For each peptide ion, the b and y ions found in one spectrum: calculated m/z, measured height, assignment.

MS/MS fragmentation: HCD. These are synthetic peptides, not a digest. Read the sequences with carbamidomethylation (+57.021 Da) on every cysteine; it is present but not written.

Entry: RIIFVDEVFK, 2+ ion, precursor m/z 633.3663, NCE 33
147.113 36 y1
270.192 1 b2
294.181 60 y2
372.724 2 b6^2
383.277 6 b3
393.250 8 y3
437.245 3 b7^2
522.292 14 y4
530.345 7 b4
629.413 9 b5
637.319 3 y5
736.388 2 y6
744.440 54 b6
873.483 100 b7
883.456 2 y7
972.551 57 b8
996.540 1 y8
1109.624 1 y9
1119.620 23 b9

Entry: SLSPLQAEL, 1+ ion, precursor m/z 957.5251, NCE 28
132.102 1 y1
201.123 2 b2
261.145 2 y2
288.155 6 b3
385.208 4 b4
460.240 20 y4
498.292 10 b5
573.324 2 y5
626.351 23 b6
670.377 100 y6
697.388 28 b7
757.409 25 y7
826.430 18 b8

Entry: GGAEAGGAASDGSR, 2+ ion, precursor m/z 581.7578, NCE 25
186.087 12 b3
315.130 13 b4
386.167 19 b5
434.199 10 y4
443.188 9 b6
521.231 12 y5
571.247 13 b8
592.269 37 y6
663.306 16 y7
720.327 33 y8
777.349 100 y9
848.386 50 y10